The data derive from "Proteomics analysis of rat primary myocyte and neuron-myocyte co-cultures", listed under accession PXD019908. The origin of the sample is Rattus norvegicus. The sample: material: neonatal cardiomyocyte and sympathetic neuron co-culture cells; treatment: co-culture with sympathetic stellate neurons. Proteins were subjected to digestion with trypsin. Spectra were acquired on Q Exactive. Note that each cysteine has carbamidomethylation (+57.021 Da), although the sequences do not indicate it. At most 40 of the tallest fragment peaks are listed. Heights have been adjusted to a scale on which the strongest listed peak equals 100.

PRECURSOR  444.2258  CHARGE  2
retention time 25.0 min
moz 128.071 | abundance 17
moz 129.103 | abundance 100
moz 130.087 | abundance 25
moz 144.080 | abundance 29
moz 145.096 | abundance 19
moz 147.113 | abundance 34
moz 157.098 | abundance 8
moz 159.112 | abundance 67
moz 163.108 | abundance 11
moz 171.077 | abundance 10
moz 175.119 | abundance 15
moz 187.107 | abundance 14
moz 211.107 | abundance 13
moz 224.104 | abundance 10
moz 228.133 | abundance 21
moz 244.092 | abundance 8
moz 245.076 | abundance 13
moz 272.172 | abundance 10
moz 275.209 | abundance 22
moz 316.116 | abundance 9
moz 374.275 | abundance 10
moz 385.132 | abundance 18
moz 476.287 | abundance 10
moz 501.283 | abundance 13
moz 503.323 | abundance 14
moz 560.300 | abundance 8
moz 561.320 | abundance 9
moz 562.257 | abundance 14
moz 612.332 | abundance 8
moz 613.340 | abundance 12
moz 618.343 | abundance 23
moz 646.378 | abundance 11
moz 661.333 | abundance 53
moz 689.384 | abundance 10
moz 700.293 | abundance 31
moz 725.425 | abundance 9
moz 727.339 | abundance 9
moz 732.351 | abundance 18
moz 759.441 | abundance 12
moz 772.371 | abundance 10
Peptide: [-17.0265]-QSADEVKK
ID confidence: secure
PTMs: cyclisation to pyroglutamate on the N-terminus
Theoretical neutral mass: 886.4396 Da
Precursor mass error: -2.9 ppm
Intensity explained: 36%
Protein match: Laminin subunit beta-1 (Lamb1, A0A8I5ZQ25)
Residues the ladder does not order: Q1-S2
Peak identities:
129.103	y1-18
130.087	y1-17
147.113	y1
171.077	a2
275.209	y2
316.116	ADE internal
374.275	y3
385.132	b4
503.323	y4
618.343	y5
689.384	y6